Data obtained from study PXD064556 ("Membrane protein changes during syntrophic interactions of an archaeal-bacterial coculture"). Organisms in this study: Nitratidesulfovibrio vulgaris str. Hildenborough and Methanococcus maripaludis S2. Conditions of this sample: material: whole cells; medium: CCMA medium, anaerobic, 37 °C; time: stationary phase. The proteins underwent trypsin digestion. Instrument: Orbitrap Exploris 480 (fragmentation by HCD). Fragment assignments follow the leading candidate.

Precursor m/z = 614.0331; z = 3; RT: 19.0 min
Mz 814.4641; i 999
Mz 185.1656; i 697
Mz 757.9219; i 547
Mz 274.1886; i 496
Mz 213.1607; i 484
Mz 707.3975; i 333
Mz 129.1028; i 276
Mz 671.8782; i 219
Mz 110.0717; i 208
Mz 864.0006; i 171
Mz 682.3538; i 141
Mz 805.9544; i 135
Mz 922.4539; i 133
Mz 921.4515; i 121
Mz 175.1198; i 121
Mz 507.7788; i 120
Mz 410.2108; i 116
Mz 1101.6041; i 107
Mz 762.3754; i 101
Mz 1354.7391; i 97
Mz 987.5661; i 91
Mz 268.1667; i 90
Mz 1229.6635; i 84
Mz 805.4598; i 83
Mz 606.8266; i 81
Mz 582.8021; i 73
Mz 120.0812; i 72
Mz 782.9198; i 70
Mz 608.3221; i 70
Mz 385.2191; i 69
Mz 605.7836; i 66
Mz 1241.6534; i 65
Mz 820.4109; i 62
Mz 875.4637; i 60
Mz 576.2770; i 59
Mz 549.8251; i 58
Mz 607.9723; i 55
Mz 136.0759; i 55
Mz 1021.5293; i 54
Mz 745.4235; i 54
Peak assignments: 175.1198 y1, 274.1886 y2, 745.4235 y6, 987.5661 y9, 1101.6041 y10, 1229.6635 y11, 671.8782 y12^2, 707.3975 y13^2, 757.9219 y14^2, 814.4641 y15^2, 864.0006 y16^2, 213.1607 b2, 606.8266 y11-NH3^2, 805.4598 y15-H2O^2, 805.9544 y15-NH3^2, 185.1656 a2
Top candidate: IVLTAIQNGGKVEKDVR
Match probability: 0.99
PTMs: none
Precursor error: +10.7 ppm
Bonds covered: 11 of 16
Another precursor seems to contribute: RLDPEAHVTMIDQASR (3+), giving 385.2191 b3, 576.2770 y5, 682.3538 b6, 921.4515 y8